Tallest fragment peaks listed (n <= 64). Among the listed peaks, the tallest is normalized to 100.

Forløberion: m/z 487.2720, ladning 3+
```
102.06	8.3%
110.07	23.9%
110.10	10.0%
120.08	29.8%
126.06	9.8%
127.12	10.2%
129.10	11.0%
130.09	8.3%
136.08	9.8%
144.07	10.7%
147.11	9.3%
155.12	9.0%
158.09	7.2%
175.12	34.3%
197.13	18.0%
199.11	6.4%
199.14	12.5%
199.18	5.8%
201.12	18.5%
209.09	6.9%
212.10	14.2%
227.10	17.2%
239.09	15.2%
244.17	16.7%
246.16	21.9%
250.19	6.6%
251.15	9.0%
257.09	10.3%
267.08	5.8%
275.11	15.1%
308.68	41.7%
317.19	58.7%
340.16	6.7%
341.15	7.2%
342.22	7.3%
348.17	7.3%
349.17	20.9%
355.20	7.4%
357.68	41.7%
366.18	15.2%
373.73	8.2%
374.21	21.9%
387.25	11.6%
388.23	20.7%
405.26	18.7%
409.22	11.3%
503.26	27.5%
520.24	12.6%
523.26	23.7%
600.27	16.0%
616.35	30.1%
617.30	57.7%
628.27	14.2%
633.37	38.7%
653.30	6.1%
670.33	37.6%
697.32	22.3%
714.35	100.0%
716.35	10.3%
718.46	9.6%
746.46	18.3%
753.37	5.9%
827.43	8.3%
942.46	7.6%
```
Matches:
1) [+26.0157]-KIHIDLPNEQAR - 90%
PTMs: an acetaldehyde adduct on the N-terminus
Share of listed intensity explained: 65%
Cleavages seen: 10 of 11
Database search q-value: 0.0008
Protein match: 26S proteasome regulatory subunit 10B (PSMC6, P62333)
Location: 298-309
Taxon: Homo sapiens
Precursor neutral mass: 1458.794 Da
Order not fixed by the main ion series: I2-H3
Matched peaks: {"714.35": "y6", "317.19": "b5^2+", "617.30": "y5", "308.68": "b5-17^2+", "357.68": "y6^2+", "633.37": "b5", "175.12": "y1", "616.35": "b5-17", "503.26": "y4", "110.07": "immonium H", "697.32": "y6-17", "246.16": "y2", "374.21": "y3", "349.17": "y6-17^2+", "388.23": "b3-17", "405.26": "b3", "746.46": "b6", "600.27": "y5-17", "366.18": "internal-HID", "212.10": "internal-PN", "387.25": "b3-18", "127.12": "a1", "718.46": "a6", "251.15": "internal-IH", "155.12": "b1", "102.06": "immonium E", "827.43": "y7", "373.73": "b6^2+", "942.46": "y8", "158.09": "y1-17", "341.15": "internal-PNE", "250.19": "b2-18"}

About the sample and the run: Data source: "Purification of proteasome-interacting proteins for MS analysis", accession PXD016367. The sample derives from Homo sapiens. Formaldehyde cross-linking, lysis with bortezomib, anti-FLAG agarose pull-down, 3xFLAG peptide elution, decrosslinking in LDS buffer, short SDS-PAGE, in-gel trypsin digestion, LC-MS/MS on Q Exactive. Experimental condition: strain: HCT116; material: cells; genotype: PSMD6-EGFP-3xFLAG knock-in (homozygous); treatment: formaldehyde cross-linking 0.2%; extract: anti-FLAG pull-down, FLAG peptide elution. Cleavage enzyme: trypsin. The measurements used Q Exactive as the mass spectrometer and HCD for fragmentation.